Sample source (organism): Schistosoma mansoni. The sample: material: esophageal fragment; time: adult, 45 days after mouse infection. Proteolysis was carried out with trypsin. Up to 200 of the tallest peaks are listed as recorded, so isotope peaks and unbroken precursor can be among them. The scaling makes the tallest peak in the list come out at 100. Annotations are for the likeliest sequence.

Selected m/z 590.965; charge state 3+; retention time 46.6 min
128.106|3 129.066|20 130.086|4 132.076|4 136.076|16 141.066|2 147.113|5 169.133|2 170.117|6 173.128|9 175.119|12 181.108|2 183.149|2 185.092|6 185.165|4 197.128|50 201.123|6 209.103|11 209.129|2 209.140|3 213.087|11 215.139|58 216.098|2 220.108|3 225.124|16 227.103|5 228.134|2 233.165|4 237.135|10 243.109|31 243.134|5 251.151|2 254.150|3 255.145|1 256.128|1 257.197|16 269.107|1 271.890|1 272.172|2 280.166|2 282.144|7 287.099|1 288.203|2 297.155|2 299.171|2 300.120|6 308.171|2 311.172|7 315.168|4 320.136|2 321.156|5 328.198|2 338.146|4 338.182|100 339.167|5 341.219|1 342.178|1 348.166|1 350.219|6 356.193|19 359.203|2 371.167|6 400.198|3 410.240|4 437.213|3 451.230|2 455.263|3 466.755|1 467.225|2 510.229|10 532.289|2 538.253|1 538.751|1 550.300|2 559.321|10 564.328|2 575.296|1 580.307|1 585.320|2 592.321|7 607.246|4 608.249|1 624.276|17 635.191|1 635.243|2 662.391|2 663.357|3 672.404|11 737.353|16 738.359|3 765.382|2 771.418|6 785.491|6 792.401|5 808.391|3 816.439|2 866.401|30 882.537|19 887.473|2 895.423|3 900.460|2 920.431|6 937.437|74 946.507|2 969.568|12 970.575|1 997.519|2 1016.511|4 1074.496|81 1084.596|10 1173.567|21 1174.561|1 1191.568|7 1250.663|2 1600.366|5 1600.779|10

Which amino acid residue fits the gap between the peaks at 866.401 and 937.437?
The spacing comes out at 71.036. That corresponds to alanine (A), residue mass 71.037.

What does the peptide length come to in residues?
Number of residues: 16.

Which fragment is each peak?
136.076 imm. Y, 175.119 y1, 181.108 int HA-CO, 209.103 int HA, 209.140 int VH-CO, 215.139 a2, 225.124 b2-H2O, 228.134 int LN, 237.135 int VH, 243.109 int GGQ, 243.134 b2, 282.144 b3-H2O, 287.099 int NGD, 299.171 int GQL, 308.171 int VHA, 320.136 int HAE-H2O, 321.156 y2-NH3, 338.146 int HAE, 338.182 y2, 339.167 b4-H2O, 341.219 int QLV, 350.219 int LVH, 356.193 int IGGQ, 437.213 int VHAE, 451.230 int HAEL, 467.225 b5-H2O, 510.229 y4, 580.307 b6-H2O, 607.246 y5-NH3, 608.249 y5-NH3 13C, 624.276 y5, 737.353 y6, 738.359 y6 13C, 816.439 b8-H2O, 866.401 y7, 887.473 b9-H2O, 937.437 y8, 1016.511 b10-H2O, 1074.496 y9, 1173.567 y10, 1174.561 y10 13C

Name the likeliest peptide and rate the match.
EIGGQLVHAELNGDYR - very high, 99%

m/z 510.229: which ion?
m/z: 510.229 | Ion: y4 | Description: the last 4 residues (GDYR), charge 1+

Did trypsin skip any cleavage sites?
No site was missed.

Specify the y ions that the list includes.
y1, y2, y4, y5, y6, y7, y8, y9 and y10.

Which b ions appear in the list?
b2.